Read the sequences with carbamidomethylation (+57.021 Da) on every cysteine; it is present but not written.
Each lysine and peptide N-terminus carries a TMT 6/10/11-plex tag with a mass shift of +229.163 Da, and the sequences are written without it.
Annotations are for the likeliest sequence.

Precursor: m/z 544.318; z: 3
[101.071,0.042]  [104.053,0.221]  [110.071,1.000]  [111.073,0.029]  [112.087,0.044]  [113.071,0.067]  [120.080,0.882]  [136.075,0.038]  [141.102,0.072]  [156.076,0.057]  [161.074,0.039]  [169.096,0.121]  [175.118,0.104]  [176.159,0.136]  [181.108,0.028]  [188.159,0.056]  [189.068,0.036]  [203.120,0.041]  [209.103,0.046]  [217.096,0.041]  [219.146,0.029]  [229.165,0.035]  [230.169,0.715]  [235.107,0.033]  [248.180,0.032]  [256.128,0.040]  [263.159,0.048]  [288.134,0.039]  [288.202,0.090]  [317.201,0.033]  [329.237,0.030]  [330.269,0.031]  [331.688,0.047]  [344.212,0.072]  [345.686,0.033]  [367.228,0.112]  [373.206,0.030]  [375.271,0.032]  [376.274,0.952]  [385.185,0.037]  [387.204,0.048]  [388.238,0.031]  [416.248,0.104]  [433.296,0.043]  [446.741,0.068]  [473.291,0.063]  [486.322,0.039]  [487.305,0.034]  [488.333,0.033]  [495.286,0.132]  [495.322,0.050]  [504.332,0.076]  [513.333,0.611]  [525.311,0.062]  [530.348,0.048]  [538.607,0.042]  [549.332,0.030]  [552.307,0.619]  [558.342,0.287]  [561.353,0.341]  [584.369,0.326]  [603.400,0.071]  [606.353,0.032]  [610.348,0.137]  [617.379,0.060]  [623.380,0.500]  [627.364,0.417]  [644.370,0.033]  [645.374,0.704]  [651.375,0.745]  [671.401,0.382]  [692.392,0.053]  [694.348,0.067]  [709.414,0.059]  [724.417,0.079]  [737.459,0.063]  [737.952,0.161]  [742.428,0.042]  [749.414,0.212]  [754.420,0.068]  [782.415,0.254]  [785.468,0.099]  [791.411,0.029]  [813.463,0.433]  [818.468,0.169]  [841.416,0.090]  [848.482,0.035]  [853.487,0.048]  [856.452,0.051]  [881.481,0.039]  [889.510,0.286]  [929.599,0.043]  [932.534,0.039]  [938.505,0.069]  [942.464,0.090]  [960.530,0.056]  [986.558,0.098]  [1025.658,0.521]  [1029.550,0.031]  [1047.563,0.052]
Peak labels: 110.071: immonium H, 111.073: immonium H iso1, 120.080: immonium F, 141.102: internal PA-CO, 169.096: internal PA, 181.108: internal AH-CO, 209.103: internal AH, 217.096: internal FS-H2O, 230.169: whole tag, 235.107: internal FS, 256.128: internal SPA, 344.212: b1, 376.274: y1, 495.322: y2-H2O, 513.333: y2, 530.348: a3, 558.342: b3, 584.369: y3, 617.379: a4, 627.364: b4-H2O, 644.370: y10++, 645.374: b4, 671.401: y4, 724.417: b5-H2O, 742.428: b5, 785.468: a6, 813.463: b6, 818.468: y5, 889.510: y6, 932.534: a7, 960.530: b7, 986.558: y7, 1029.550: b8-H2O, 1047.563: b8
Peptide call: NTLSPAFSAHK
Confidence: 99%
Modifications: only the fixed ones
Theoretical neutral mass: 1629.9244 Da
Matched intensity: 55%
Bonds covered: 9 of 10
Protein: Cytochrome P450 (NEMVEDRAFT_v1g233531, A7SRX8)
Residues: 106-116
Taxon: Nematostella vectensis
Observed mass: 1629.932 Da
Order not shown by the fragments: T2-L3

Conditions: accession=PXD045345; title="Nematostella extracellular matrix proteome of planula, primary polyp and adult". The material is from Nematostella vectensis. Sample conditions: material: decellularized mesoglea (extracellular matrix). Enzyme: trypsin. The measurements were made on Q Exactive.